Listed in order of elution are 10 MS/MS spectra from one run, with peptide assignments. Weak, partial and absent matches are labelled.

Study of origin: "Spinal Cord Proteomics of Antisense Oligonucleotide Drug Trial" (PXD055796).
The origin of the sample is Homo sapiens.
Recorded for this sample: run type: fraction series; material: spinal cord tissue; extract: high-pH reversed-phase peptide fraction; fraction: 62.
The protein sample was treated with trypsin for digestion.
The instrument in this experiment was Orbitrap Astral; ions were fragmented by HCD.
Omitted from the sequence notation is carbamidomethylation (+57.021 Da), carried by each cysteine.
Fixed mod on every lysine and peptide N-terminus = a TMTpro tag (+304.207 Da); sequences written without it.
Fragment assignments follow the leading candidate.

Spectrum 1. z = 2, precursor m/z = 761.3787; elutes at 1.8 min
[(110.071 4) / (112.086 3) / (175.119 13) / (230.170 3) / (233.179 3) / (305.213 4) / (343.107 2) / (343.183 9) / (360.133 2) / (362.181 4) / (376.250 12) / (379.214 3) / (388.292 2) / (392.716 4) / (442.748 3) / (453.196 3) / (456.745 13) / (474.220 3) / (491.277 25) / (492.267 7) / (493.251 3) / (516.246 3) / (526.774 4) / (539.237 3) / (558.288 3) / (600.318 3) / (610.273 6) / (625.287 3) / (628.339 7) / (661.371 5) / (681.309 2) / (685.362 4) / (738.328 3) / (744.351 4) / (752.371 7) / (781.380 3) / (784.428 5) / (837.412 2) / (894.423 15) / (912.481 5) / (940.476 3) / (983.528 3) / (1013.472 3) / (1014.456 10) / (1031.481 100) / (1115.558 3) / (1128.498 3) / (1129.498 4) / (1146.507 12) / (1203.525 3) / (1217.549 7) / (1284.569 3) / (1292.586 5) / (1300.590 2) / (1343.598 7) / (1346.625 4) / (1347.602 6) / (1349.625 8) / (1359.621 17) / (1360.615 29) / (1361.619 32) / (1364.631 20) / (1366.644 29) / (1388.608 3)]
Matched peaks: y1 (175.119) | y3 (379.214) | y4 (539.237) | y5 (610.273) | y6 (738.328) | y7 (837.412) | y8 (894.423) | y9 (1031.481) | y9^2+ (516.246) | y10 (1146.507) | b1 (376.250) | b2 (491.277) | b3 (628.339) | b4 (685.362) | b5 (784.428) | b5^2+ (392.716) | b6 (912.481) | b6^2+ (456.745) | b7 (983.528) | b7^2+ (492.267) | y3-NH3 (362.181) | y9-NH3 (1014.456) | y10-H2O (1128.498) | y10-NH3 (1129.498) | precursor-H2O^2+ (752.371) | int QAC (360.133) | Imm-H (110.071) | Imm-R-NH3 (112.086) | cleaved tag (305.213)
Interpretation: ADHGVQACFGR, probability 99%
Calculated monoisotopic mass: 1520.7479 Da
Matched intensity: 54%
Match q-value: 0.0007
Species: Homo sapiens
Specificity: one end was not made by the enzyme

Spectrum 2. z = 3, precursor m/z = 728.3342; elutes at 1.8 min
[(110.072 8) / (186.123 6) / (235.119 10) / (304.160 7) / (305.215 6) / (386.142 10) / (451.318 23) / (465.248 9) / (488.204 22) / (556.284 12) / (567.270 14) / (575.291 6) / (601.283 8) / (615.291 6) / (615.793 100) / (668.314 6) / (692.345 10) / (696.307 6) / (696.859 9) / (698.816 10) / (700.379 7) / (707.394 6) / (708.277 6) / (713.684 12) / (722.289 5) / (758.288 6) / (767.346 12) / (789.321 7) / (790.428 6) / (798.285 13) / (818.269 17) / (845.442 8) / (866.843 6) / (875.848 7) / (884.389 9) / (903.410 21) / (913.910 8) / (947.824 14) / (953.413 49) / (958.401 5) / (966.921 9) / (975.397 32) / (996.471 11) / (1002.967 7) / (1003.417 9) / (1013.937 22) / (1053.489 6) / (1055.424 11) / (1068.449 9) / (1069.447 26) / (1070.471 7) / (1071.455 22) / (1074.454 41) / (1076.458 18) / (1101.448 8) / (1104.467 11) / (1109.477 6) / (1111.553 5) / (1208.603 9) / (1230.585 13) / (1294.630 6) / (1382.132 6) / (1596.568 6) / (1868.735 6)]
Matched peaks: y1 (451.318) | y4 (845.442) | y6 (1111.553) | y6^2+ (556.284) | y7 (1208.603) | b1 (465.248) | b3 (696.307) | b4 (767.346) | b6 (975.397) | b12^2+ (866.843) | a3 (668.314) | Imm-H (110.072) | cleaved tag (305.215)
Interpretation: CCAAADPHECYAK, carrying a sodium ion in place of a proton (+21.982 Da) at an undetermined site, probability 90%
Species: Homo sapiens

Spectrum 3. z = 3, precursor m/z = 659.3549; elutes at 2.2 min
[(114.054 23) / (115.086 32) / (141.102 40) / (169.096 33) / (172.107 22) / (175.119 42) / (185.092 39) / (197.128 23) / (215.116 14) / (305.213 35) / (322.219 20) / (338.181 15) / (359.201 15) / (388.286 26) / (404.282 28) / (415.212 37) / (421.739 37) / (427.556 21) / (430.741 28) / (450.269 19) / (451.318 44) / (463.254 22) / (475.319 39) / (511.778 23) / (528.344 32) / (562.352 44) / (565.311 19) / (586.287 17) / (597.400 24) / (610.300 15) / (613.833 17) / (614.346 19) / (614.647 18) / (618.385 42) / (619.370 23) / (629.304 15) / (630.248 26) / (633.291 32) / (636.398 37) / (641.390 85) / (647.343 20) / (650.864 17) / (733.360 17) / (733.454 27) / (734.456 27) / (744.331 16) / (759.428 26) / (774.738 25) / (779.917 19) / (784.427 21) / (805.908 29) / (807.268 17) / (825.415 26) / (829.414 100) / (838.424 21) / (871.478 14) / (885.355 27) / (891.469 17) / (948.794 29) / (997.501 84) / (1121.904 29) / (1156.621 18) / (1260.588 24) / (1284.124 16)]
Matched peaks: y1 (175.119) | y5 (633.291) | y7 (829.414) | y7^2+ (415.212) | y9 (997.501) | b1 (404.282) | b2 (475.319) | b3 (562.352) | b4 (619.370) | b15-H2O^2+ (891.469) | int RTT (359.201) | cleaved tag (305.213)
Interpretation: VASGRTTPAPVNQTDR selected as M+2, probability 90%
Calculated monoisotopic mass: 1973.0615 Da
Matched intensity: 27%
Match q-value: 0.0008
Species: Homo sapiens

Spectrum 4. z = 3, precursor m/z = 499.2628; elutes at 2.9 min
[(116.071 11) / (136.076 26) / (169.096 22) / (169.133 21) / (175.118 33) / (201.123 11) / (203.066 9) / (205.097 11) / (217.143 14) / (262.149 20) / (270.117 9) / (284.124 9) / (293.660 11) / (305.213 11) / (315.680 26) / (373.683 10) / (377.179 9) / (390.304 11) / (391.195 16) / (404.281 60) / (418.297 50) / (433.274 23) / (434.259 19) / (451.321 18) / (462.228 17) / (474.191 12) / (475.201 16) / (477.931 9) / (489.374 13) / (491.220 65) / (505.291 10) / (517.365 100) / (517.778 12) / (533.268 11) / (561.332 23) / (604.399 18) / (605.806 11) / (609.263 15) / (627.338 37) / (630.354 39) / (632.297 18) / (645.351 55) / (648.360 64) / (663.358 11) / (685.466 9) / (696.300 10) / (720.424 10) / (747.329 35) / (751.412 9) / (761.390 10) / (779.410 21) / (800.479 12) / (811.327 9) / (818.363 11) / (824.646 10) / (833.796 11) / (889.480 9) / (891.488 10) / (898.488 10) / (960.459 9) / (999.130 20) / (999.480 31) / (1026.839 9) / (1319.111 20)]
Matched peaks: y1 (175.118) | y2 (262.149) | y3 (391.195) | y4 (462.228) | y5 (609.263) | y6 (696.300) | y7 (811.327) | b1 (404.281) | b2 (517.365) | b4 (685.466) | b5 (800.479) | y6-CH4SO (632.297) | y7-CH4SO (747.329) | y8-CH4SO (818.363) | a2 (489.374) | precursor-CH4SO^3+ (477.931) | int PAN[Deamidated] (284.124) | cleaved tag (305.213)
Interpretation: VLPAN[Deamidated]SM[Oxidation]AESR, probability 90%
Calculated monoisotopic mass: 1494.7673 Da
Matched intensity: 32%
Species: Homo sapiens

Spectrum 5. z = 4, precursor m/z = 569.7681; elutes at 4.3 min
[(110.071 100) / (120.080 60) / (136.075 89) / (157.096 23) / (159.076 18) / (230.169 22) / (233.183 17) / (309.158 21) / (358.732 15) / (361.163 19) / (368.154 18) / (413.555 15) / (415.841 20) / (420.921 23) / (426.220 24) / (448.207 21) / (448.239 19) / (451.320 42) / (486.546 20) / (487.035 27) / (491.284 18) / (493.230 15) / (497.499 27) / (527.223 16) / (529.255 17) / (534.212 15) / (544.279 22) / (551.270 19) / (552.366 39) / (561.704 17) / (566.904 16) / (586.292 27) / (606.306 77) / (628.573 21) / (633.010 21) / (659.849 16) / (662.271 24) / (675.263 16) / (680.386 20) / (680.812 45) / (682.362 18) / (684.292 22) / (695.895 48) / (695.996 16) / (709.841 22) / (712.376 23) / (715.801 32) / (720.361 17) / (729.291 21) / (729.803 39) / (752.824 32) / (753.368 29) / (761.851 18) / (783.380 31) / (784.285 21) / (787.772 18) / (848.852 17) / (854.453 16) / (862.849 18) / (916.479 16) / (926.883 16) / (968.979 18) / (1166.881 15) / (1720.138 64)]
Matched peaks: y1 (451.320) | y2 (552.366) | y6^2+ (551.270) | y8^2+ (680.812) | b2 (491.284) | b3 (606.306) | b4 (753.368) | b11^2+ (862.849) | Imm-H (110.071) | Imm-F (120.080) | Imm-Y (136.075)
Interpretation: GEDFYCVTCHETK and a sodium ion in place of a proton (+21.982 Da), position not fixed by the fragments, probability 90%
Species: Homo sapiens

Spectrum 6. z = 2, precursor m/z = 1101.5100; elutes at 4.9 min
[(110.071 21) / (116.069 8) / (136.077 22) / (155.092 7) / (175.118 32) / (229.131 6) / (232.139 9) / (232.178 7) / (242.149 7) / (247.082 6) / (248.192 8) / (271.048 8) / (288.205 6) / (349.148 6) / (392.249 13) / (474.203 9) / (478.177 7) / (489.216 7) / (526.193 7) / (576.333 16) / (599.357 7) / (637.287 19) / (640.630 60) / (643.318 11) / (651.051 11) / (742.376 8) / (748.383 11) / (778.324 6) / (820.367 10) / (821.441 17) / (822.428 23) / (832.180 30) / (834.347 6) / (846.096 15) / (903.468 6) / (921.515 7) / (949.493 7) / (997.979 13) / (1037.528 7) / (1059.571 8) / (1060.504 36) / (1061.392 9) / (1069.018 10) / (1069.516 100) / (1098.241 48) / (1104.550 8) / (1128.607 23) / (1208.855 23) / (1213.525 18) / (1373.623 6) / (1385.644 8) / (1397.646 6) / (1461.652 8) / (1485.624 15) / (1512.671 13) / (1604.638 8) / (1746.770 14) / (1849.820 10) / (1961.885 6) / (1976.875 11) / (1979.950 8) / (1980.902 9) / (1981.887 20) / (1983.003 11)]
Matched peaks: y1 (175.118) | y2 (288.205) | y11 (1373.623) | b1 (392.249) | b7 (1060.504) | precursor-CH4SO^2+ (1069.018) | Imm-Y (136.077) | precursor-CH4SO^2+ M+1 (1069.516)
Interpretation: SAYDSTMETM[Oxidation]NYAQIR selected as M+1, probability 45% / SAYDSTM[Oxidation]ETMNYAQIR selected as M+1, probability 10%

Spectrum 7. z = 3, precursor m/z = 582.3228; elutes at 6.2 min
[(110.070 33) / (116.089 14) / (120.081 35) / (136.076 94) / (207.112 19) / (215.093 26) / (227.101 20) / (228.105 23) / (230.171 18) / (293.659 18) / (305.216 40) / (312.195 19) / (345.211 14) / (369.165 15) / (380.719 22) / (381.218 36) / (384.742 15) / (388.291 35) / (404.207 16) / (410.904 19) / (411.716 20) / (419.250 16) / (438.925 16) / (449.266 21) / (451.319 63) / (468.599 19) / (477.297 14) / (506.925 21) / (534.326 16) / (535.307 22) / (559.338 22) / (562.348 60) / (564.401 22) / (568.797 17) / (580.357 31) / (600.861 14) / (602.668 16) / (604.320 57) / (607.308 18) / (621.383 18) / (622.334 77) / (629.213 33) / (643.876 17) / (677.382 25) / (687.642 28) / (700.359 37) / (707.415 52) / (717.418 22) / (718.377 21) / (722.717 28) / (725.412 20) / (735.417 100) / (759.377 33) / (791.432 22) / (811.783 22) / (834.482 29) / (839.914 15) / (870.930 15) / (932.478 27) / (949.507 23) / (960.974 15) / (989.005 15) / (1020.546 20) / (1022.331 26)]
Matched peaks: y1 (451.319) | y2 (562.348) | y3 (725.412) | b2 (535.307) | b3 (622.334) | b4 (735.417) | b5 (834.482) | b6 (949.507) | b7 (1020.546) | b3-H2O (604.320) | Imm-Y (136.076)
Interpretation: ETSLVDAYE[Dehydrated]K, probability 85%
Calculated monoisotopic mass: 1743.9540 Da
Matched intensity: 32%
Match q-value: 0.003
Species: Homo sapiens

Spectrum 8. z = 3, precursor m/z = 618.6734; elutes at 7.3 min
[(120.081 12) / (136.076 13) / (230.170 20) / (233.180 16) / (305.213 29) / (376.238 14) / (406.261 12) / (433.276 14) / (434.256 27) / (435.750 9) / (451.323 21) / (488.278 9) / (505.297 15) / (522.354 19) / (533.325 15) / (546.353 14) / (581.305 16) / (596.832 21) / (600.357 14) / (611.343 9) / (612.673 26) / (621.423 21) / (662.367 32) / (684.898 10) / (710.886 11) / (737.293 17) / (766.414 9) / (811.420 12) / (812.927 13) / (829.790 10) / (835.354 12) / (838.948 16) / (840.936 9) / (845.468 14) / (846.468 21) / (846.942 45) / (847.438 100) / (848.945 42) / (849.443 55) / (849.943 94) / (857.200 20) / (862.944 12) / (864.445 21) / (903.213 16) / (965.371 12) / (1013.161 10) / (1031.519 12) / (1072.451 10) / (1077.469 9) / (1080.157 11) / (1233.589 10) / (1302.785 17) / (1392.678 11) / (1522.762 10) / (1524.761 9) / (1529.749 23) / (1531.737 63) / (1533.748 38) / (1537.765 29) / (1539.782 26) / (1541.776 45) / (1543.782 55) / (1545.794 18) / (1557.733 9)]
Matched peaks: y1 (451.323) | y2 (522.354) | y3 (621.423) | y5 (845.468) | y8^2+ (596.832) | y10^2+ (710.886) | b1 (434.256) | b2 (533.325) | b3 (662.367) | b8 (1233.589) | a1 (406.261) | precursor-H2O^3+ (612.673) | Imm-Y (136.076) | cleaved tag (305.213)
Interpretation: EVEIAYSDVAK with a sodium ion in place of a proton (+21.982 Da) (unlocalised), probability 90%
Species: Homo sapiens

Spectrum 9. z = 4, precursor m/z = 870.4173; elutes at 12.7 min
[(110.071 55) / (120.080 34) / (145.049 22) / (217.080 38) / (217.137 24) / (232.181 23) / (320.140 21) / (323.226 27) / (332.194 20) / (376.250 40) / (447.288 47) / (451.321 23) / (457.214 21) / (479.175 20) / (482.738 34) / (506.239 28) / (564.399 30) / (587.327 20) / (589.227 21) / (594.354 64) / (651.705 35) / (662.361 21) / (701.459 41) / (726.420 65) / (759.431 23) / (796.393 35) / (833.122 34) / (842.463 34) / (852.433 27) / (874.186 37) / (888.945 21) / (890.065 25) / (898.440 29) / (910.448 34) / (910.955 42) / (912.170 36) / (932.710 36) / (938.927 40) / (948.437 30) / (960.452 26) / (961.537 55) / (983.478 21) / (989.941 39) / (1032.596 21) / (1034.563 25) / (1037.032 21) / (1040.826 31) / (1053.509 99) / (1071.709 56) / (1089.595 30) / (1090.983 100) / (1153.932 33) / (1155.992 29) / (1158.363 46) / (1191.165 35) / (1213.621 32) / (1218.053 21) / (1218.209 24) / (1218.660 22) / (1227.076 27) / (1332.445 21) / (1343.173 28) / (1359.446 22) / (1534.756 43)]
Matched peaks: y1 (451.321) | y2 (564.399) | y3 (701.459) | y7 (1089.595) | y11^2+ (796.393) | y13^2+ (910.448) | b1 (376.250) | b2 (447.288) | b3 (594.354) | b8 (1053.509) | int FSED (479.175) | Imm-H (110.071) | Imm-F (120.080) | y13^2+ M+1 (910.955)
Interpretation: AAFSEDGALMDGGMDLNMEQGMAEHLK selected as M+2, probability 90%
Calculated monoisotopic mass: 3475.6377 Da
Matched intensity: 27%
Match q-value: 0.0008
Species: Homo sapiens

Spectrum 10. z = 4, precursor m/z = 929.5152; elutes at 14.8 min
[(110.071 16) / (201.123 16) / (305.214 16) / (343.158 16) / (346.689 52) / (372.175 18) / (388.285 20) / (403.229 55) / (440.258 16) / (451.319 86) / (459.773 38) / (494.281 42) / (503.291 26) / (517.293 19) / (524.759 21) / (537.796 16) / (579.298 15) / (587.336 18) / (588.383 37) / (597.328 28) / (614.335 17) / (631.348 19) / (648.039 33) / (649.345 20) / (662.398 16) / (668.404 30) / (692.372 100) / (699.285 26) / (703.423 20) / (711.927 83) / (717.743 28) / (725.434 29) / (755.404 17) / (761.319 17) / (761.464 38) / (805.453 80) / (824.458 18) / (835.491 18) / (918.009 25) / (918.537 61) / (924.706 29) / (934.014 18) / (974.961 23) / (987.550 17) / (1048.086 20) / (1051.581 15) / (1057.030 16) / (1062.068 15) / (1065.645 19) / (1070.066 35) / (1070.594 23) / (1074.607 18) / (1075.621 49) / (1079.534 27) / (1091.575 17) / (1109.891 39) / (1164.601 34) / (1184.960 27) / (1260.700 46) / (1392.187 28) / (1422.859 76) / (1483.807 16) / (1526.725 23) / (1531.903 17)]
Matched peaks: y1 (451.319) | y2 (588.383) | y3 (725.434) | y6 (1065.645) | y9 (1422.859) | y9^2+ (711.927) | y10^2+ (761.464) | y13^2+ (934.014) | y16^2+ (1070.066) | b3 (692.372) | b4 (805.453) | b5 (918.537) | y9-NH3^2+ (703.423) | b6-H2O (987.550) | b9-H2O (1260.700) | int LS (201.123) | Imm-H (110.071) | cleaved tag (305.214)
Interpretation: CNLLLSSVSIALGNTGCQVPLFVQIHHK selected as M+1, probability 90%
Calculated monoisotopic mass: 3713.0406 Da
Matched intensity: 41%
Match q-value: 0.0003
Species: Homo sapiens